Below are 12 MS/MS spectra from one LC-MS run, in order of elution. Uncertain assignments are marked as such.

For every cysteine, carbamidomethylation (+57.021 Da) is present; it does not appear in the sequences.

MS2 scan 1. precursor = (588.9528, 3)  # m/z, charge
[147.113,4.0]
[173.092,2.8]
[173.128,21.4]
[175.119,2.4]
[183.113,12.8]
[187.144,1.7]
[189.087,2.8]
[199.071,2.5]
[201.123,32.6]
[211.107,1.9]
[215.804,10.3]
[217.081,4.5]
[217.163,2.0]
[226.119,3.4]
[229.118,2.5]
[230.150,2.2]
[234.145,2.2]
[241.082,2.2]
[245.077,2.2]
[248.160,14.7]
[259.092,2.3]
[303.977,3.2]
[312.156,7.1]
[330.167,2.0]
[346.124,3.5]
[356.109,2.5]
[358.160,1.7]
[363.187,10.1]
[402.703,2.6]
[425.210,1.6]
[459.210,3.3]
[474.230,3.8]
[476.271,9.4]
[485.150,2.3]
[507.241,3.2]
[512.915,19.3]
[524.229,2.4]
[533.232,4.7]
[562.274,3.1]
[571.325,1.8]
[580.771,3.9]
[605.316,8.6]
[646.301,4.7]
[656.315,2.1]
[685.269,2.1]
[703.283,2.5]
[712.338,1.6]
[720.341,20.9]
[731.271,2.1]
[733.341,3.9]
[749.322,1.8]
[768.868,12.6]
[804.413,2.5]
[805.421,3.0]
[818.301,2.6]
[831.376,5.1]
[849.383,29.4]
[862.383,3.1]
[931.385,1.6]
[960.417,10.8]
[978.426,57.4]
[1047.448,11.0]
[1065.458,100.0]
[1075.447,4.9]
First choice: EVPQAQHLESPGEESK
Probability correct: 99%
Mods: none; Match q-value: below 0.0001; Order taken from the database: E1-V2, A5-L8, P11-E13
Interpreted peaks: 147.113 = y1, 173.092 = y3-H2O^2, 201.123 = a2, 211.107 = b2-H2O, 229.118 = b2, 234.145 = y2, 346.124 = internal EES, 363.187 = y3, 512.915 = y14^3, 562.274 = internal PQAQH, 646.301 = y6, 656.315 = y12^2, 720.341 = y13^2, 733.341 = y7, 768.868 = y14^2, 862.383 = y8
Another precursor seems to contribute: ISEEDELDTK/2 at m/z 589.77, with 248.160 = y2, 330.167 = b3, 459.210 = b4, 476.271 = y4, 605.316 = y5, 703.283 = b6, 849.383 = y7, 931.385 = b8, 978.426 = y8, 1065.458 = y9

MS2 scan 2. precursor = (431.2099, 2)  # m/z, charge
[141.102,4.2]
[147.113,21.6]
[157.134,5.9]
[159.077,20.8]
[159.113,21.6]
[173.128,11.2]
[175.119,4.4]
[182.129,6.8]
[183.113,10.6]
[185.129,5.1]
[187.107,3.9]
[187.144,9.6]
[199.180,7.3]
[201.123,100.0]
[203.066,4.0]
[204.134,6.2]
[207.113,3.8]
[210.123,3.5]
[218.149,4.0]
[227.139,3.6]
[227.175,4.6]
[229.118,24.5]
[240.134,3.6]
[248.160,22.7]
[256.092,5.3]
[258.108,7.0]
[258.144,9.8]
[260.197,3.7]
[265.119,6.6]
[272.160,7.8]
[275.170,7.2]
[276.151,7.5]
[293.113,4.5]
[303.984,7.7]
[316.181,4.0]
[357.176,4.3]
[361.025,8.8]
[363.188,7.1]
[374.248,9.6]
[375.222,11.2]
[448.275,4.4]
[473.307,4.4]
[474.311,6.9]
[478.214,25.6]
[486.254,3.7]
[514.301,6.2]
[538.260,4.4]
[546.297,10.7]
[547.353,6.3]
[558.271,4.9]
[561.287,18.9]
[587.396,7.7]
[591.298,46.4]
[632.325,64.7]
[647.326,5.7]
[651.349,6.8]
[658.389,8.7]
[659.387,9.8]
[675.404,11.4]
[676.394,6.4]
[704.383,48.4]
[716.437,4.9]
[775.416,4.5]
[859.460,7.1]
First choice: DDHSFLK
Probability correct: 90%
Mods: none; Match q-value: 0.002; Order taken from the database: H3-F5
Interpreted peaks: 147.113 = y1, 203.066 = a2, 260.197 = y2, 316.181 = y5^2
Another precursor seems to contribute: SALLDDTK/2 at m/z 431.73, with 159.077 = b2, 248.160 = y2, 272.160 = b3, 363.188 = y3, 478.214 = y4, 591.298 = y5, 704.383 = y6, 775.416 = y7

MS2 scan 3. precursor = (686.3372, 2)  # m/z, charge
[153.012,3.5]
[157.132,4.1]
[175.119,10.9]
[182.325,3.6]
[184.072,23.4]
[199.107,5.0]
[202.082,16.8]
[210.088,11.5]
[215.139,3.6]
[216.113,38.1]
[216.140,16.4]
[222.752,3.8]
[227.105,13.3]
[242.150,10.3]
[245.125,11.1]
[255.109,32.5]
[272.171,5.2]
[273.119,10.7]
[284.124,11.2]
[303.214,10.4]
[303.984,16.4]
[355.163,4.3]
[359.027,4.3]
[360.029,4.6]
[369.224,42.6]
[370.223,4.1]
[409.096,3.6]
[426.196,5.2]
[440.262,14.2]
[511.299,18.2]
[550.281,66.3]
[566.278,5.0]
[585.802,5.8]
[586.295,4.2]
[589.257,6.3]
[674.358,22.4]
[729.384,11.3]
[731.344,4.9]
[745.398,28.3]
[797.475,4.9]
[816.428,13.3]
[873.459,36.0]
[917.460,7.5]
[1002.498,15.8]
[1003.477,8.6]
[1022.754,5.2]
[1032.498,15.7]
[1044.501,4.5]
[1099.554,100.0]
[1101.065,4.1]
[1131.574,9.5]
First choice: GGSAPEGAAYAAPPR
Probability correct: 99%
Mods: none; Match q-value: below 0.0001; Order taken from the database: G1-S3
Interpreted peaks: 175.119 = y1, 184.072 = b3-H2O, 199.107 = internal PE-CO, 202.082 = b3, 227.105 = internal PE, 245.125 = a4, 255.109 = b4-H2O, 272.171 = y2, 273.119 = b4, 284.124 = internal PEG, 355.163 = internal APEG, 369.224 = y3, 426.196 = internal PEGAA, 440.262 = y4, 511.299 = y5, 550.281 = y11^2, 585.802 = y12^2, 674.358 = y6, 745.398 = y7, 816.428 = y8, 873.459 = y9, 1002.498 = y10, 1099.554 = y11

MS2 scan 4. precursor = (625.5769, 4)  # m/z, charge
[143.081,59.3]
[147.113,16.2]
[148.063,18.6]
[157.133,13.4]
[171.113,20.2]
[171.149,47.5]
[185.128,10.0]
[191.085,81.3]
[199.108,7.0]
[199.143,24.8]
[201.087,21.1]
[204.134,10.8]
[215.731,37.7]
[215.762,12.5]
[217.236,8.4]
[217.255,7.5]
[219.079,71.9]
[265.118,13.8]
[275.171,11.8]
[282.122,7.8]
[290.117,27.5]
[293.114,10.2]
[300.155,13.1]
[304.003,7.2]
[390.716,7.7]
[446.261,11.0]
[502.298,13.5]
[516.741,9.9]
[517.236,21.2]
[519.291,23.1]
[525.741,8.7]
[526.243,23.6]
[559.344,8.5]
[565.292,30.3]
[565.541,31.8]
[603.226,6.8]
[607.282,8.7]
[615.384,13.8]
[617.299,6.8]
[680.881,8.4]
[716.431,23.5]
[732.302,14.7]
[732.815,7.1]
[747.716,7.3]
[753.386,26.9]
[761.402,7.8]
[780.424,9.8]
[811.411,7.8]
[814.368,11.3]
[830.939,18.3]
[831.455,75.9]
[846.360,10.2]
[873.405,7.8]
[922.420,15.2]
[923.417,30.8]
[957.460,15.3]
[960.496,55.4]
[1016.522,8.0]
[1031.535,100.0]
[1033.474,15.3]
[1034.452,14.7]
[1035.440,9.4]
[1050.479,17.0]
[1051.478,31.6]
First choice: LGAPENSGISTLEHGQKPPPTPSGK
Probability correct: 90%
Mods: none; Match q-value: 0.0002; Order taken from the database: L1-G2, P4-E5, N6-I9, S10-K17, P18-S23
Interpreted peaks: 147.113 = y1, 171.113 = b2, 204.134 = y2, 390.716 = y8^2, 565.292 = y22^4, 565.541 = y22^4 iso1, 753.386 = y22^3, 780.424 = y8, 830.939 = y16^2, 1016.522 = y20^2

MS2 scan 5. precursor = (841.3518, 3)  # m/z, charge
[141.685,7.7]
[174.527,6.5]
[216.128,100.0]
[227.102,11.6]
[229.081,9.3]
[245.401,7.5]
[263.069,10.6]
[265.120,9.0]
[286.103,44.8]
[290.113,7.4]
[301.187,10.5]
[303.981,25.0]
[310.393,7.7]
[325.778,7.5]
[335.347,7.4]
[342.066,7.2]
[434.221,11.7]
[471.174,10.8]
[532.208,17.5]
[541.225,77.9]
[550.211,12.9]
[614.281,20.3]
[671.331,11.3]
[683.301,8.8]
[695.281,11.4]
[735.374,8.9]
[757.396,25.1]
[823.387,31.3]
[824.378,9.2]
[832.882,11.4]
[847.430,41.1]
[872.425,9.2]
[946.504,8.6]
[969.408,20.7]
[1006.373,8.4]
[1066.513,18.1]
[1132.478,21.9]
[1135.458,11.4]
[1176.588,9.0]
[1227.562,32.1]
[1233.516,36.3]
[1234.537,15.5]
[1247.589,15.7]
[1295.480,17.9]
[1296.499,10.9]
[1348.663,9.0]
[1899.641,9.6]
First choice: GPVYHEYCECPEEDPQAWQK
Probability correct: 60%
Interpreted peaks: 614.281 = y10^2, 757.396 = y6, 872.425 = y7, 1135.458 = b9, 1227.562 = y10, 1295.480 = b10

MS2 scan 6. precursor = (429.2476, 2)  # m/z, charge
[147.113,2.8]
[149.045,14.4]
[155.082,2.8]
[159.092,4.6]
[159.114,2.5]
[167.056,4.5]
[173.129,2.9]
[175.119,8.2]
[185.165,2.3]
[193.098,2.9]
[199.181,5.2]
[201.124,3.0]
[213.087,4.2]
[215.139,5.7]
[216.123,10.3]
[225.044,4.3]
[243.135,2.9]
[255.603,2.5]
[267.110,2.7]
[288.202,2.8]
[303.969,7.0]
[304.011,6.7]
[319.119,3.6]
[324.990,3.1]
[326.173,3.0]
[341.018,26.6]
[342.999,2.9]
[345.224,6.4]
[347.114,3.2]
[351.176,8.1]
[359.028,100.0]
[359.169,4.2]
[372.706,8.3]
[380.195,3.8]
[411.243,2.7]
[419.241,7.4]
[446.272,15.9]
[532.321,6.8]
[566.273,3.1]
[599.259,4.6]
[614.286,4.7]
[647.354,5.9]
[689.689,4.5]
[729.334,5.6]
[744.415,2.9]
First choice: LPDIPFR
Probability correct: 90%
Mods: none; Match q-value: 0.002; Order taken from the database: P5-F6
Interpreted peaks: 175.119 = y1, 326.173 = b3, 372.706 = y6^2, 419.241 = y3, 532.321 = y4, 647.354 = y5, 744.415 = y6
Another precursor seems to contribute: LEHWYITGLR/3 at m/z 429.90, with 243.135 = b2, 288.202 = y2, 345.224 = y3, 380.195 = b3, 446.272 = y4, 566.273 = b4, 729.334 = b5

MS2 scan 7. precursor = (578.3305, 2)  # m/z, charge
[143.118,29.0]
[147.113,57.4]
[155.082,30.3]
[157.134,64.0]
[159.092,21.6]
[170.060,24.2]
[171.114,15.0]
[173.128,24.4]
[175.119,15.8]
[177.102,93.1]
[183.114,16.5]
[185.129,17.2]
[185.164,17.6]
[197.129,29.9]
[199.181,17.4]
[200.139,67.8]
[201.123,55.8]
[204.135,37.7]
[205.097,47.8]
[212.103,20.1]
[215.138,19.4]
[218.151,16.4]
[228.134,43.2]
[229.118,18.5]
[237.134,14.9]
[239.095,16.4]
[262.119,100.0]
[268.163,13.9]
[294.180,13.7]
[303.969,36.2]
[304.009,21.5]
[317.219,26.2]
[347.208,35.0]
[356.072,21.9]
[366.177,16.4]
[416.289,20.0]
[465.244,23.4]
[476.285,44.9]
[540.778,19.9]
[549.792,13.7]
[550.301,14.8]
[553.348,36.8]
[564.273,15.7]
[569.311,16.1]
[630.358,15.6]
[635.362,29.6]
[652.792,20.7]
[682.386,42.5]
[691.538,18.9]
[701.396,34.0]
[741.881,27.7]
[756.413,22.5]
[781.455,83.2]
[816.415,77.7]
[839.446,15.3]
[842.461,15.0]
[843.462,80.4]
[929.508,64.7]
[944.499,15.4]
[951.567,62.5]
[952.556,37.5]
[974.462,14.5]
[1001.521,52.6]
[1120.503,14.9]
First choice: GFGLVEHVLGK
Probability correct: 99%
Mods: none; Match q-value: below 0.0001; Order taken from the database: G1-F2
Interpreted peaks: 147.113 = y1, 177.102 = a2, 204.135 = y2, 205.097 = b2, 262.119 = b3, 317.219 = y3, 366.177 = internal VEH, 416.289 = y4, 465.244 = internal VEHV, 476.285 = y9^2, 553.348 = y5, 682.386 = y6, 781.455 = y7, 839.446 = b8, 951.567 = y9

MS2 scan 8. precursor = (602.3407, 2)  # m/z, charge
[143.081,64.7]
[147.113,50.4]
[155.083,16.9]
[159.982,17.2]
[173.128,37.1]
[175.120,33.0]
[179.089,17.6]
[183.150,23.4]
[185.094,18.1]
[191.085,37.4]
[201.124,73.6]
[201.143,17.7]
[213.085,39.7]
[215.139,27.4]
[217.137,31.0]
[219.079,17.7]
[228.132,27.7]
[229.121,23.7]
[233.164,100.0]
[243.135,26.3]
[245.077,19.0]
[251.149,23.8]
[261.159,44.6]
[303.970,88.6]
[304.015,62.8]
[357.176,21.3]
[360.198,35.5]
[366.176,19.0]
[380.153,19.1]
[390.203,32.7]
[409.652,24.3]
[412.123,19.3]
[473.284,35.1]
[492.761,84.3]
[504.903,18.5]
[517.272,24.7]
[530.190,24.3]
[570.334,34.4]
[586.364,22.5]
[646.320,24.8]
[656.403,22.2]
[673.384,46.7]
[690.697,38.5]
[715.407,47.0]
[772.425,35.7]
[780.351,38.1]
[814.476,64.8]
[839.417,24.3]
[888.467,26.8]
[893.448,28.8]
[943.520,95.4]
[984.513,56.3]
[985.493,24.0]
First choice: FLEVELLGQR
Probability correct: 99%
Mods: none; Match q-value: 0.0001; Order taken from the database: F1-L2, G8-Q9
Interpreted peaks: 175.120 = y1, 233.164 = a2, 261.159 = b2, 360.198 = y3, 390.203 = b3, 473.284 = y4, 586.364 = y5, 715.407 = y6, 814.476 = y7, 943.520 = y8

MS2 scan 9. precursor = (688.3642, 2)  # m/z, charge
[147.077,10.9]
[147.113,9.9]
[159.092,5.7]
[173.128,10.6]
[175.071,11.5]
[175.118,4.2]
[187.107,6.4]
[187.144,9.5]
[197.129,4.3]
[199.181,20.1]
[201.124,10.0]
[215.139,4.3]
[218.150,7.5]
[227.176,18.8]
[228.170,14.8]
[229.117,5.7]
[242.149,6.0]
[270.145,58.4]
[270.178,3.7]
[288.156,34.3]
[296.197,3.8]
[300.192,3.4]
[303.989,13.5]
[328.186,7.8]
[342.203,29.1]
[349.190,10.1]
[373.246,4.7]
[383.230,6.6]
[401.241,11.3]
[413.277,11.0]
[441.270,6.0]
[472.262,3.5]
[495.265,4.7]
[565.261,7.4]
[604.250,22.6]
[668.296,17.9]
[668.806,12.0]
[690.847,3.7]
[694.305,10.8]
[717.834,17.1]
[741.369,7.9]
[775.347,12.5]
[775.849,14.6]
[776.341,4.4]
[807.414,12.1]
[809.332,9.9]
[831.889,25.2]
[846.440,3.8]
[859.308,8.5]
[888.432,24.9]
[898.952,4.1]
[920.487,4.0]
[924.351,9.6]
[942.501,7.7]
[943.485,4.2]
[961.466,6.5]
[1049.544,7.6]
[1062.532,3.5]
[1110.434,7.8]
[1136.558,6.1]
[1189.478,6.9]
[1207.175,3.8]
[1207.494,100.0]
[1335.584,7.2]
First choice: LSLTGPLDFEQR
Probability correct: 90%
Mods: none; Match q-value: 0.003; Order taken from the database: L1-S2, G5-P6, D8-Q11
Interpreted peaks: 173.128 = a2, 175.118 = y1, 201.124 = b2, 296.197 = b3-H2O, 694.305 = y5, 807.414 = y6, 961.466 = y8, 1062.532 = y9
Another precursor seems to contribute: SSILLDVKPWDDETDMAK/3 at m/z 688.34, with 147.113 = y1, 175.071 = b2, 218.150 = y2, 288.156 = b3, 349.190 = y3, 401.241 = b4, 565.261 = y5, 809.332 = y7, 1110.434 = y9, 1207.494 = y10, 1335.584 = y11

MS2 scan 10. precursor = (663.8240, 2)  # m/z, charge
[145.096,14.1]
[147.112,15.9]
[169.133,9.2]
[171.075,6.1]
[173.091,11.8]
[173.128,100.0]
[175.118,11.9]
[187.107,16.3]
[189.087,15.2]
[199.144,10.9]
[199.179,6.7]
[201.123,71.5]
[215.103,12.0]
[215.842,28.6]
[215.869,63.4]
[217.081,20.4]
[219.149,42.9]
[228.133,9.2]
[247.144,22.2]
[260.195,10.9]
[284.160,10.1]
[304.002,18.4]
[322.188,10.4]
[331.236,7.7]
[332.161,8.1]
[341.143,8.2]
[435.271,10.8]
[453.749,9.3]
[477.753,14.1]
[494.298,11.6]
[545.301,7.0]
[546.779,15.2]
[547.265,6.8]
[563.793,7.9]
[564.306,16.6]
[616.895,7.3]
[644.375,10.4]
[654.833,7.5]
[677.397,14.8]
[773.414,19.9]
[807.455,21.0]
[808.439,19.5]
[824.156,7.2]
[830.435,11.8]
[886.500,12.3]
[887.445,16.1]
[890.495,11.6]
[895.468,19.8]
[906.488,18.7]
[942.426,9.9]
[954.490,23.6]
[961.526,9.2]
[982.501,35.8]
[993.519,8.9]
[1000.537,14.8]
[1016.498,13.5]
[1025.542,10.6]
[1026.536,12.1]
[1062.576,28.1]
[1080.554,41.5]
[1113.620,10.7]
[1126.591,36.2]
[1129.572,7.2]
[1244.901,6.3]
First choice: SEQSSMLELFR
Probability correct: 99%
Mods: none; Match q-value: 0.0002; Order taken from the database: S1-E2, L7-E8
Interpreted peaks: 175.118 = y1, 189.087 = a2, 217.081 = b2, 322.188 = y2, 435.271 = y3, 546.779 = y9-H2O^2, 547.265 = y9-NH3^2, 677.397 = y5, 808.439 = y6, 895.468 = y7, 982.501 = y8
Another precursor seems to contribute: TVTAM[Oxidation]DVVYALK/2 at m/z 663.85, with 147.112 = y1, 201.123 = b2, 260.195 = y2, 331.236 = y3, 494.298 = y4, 807.455 = y7, 954.490 = y8

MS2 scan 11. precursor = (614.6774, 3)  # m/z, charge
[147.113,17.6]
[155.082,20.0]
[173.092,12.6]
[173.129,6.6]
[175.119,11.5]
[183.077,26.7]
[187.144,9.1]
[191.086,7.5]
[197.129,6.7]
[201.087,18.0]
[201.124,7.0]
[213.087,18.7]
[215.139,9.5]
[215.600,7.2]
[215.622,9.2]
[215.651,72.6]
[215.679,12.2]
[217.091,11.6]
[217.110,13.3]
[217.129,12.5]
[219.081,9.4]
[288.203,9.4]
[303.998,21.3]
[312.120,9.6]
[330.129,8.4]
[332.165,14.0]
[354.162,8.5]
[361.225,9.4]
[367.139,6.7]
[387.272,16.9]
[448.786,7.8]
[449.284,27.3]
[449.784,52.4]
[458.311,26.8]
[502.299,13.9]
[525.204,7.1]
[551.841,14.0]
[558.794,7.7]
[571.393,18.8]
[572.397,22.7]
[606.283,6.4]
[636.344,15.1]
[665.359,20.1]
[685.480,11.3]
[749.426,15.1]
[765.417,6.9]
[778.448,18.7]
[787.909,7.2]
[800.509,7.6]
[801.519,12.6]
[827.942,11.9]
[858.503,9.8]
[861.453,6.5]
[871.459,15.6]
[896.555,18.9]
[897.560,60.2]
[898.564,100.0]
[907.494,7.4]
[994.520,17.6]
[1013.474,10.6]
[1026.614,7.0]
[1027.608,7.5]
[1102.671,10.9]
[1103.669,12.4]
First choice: TLGHNLLVSELYNQLK
Probability correct: 90%
Mods: none; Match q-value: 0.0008; Order taken from the database: T1-L2, G3-L6, N13-L15
Interpreted peaks: 147.113 = y1, 187.144 = a2, 197.129 = b2-H2O, 215.139 = b2, 502.299 = y4, 636.344 = b6, 665.359 = y5, 749.426 = b7, 778.448 = y6, 907.494 = y7, 994.520 = y8

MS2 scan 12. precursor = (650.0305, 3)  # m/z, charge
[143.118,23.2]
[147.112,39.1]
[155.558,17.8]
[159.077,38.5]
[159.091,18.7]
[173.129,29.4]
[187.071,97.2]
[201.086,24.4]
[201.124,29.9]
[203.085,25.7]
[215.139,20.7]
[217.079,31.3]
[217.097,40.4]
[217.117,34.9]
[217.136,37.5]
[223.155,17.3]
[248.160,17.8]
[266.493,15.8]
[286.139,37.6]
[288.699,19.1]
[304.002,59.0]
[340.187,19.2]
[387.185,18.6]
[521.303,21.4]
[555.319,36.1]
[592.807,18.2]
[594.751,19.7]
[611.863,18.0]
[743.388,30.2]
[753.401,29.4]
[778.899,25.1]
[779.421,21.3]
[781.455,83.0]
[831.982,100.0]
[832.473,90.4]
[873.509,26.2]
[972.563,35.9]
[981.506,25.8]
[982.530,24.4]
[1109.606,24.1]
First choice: DAVTPELLHVESQVGLLK
Probability correct: 90%
Mods: none; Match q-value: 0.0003; Order taken from the database: D1-A2, P5-L7, E11-L17
Interpreted peaks: 147.112 = y1, 159.077 = a2, 187.071 = b2, 286.139 = b3, 340.187 = internal PEL, 387.185 = b4, 555.319 = y10^2, 611.863 = y11^2, 781.455 = y14^2, 831.982 = y15^2, 873.509 = y8, 972.563 = y9

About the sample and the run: The analysed material came from Bos taurus. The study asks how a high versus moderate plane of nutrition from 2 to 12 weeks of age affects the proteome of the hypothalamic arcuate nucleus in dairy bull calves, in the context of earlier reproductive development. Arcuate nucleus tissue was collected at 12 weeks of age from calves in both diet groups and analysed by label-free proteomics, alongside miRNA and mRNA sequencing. The sample: material: hypothalamic arcuate nucleus. Digestion of the proteins employed trypsin. The spectra come from Q Exactive HF, and fragmentation was by HCD.